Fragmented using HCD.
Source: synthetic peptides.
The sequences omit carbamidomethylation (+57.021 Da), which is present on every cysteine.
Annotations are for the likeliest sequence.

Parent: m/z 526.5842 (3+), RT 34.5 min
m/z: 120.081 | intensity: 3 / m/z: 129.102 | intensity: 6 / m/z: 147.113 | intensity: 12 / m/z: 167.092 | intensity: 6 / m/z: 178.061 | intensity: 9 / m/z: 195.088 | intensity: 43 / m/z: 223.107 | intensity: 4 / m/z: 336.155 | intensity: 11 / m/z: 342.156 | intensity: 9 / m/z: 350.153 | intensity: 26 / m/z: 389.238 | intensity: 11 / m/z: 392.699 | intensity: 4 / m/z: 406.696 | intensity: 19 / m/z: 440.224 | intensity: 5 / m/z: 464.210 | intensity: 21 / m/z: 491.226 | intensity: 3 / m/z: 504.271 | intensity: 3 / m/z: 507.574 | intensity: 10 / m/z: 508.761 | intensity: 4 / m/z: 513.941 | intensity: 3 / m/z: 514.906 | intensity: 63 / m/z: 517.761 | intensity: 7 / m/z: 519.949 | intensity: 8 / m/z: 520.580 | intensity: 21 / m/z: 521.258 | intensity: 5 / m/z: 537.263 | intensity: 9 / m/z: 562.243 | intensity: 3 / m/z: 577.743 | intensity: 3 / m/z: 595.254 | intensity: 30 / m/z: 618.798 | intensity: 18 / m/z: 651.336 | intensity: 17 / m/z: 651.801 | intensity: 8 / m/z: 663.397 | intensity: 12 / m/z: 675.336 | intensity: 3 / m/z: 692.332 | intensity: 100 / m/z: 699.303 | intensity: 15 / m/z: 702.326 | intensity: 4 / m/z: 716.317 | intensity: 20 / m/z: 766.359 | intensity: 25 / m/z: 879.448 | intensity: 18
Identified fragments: 692.33 y11++; 195.09 b2+; 595.25 b10++; 350.15 b6++; 766.36 y6+; 464.21 b8++; 520.58 parent-H2O+++; 716.32 b12++; 406.70 b7++; 618.80 y10++; 879.45 y7+; 651.34 y5+; 699.30 b6+; 147.11 y1+; 389.24 y3+; 507.57 y12+++; 537.26 y9++; 342.16 b3+; 651.80 b11++; 167.09 a2+; 129.10 y1-H2O+; 440.22 y7++; 508.76 y8++; 120.08 immonium F; 504.27 y4+; 562.24 b5+
Rank 1: GHFYGHLDFDLEK
Chance of being right: 99%
Not ruled out: none found
Modifications: none | Molecular formula: C74H100N18O21 | Calculated monoisotopic mass: 1576.7310 Da | Error: -0.2 ppm | Backbone bonds with an ion: 12 of 12 | Observed mass: 1576.731 Da | Order not fixed by the main ion series: none